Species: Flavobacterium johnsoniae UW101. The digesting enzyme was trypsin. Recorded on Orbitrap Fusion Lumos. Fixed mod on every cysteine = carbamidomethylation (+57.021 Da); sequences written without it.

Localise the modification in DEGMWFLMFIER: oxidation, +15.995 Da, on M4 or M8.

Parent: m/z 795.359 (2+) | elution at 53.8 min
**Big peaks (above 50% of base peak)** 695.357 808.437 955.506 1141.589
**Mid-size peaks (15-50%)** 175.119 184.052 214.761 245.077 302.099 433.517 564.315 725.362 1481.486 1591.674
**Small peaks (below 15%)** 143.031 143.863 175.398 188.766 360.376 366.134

The site is M4, and the peptide is written DEGM(+15.99)WFLMFIER. A modification at M4 accounts for y5 at 695.357, y6 at 808.437 and y7 at 955.506, whereas one at M8 does not.

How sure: 0.98
Peak annotations: 175.119 is y1; 245.077 is b2; 302.099 is b3; 564.315 is y4; 695.357 is y5; 808.437 is y6; 955.506 is y7; 1141.589 is y8